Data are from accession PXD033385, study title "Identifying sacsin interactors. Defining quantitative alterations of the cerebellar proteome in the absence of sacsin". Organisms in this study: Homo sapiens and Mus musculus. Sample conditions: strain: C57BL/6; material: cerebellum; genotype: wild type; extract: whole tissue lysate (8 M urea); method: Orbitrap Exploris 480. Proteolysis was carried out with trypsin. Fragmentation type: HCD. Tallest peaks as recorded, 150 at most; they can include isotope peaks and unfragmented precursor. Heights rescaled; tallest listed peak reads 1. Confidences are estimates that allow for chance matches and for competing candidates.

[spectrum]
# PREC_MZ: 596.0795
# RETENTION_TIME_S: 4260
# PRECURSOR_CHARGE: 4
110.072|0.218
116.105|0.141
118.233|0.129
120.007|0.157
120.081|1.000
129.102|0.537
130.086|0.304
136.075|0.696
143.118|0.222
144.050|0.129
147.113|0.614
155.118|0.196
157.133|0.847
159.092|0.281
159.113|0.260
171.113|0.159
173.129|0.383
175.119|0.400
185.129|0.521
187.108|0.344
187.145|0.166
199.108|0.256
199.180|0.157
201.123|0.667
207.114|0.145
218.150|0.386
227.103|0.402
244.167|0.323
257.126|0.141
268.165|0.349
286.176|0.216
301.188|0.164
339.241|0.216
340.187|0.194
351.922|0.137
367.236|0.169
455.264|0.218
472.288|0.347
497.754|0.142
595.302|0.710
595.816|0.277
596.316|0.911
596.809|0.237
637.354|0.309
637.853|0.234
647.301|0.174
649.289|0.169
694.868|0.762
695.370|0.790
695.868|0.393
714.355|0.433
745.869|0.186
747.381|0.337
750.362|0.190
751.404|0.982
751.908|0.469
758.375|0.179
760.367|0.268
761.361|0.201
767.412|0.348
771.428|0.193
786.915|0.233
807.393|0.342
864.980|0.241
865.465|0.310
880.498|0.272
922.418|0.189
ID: ANRLPTNLLDQFERQLPLSR
P(correct): 0.90
Alternative assignments: none close
Calculated monoisotopic mass: 2380.2975 Da
Bond coverage: 7 of 19
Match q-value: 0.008
Source protein: Disks large-associated protein 1 (Dlgap1, Q9D415)
Organism: Mus musculus
Measured neutral mass: 2380.289 Da
What each peak is:
* 120.081 = Imm-F
* 175.119 = y1
* 472.288 = y4
* 637.354 = y10(2+)
* 637.853 = y10(2+) iso1
* 694.868 = y11(2+)
* 695.370 = y11(2+) iso1
* 695.868 = y11(2+) iso2
* 751.404 = y12(2+)
* 751.908 = y12(2+) iso1
* 767.412 = b7
* 864.980 = y14(2+)
* 880.498 = b8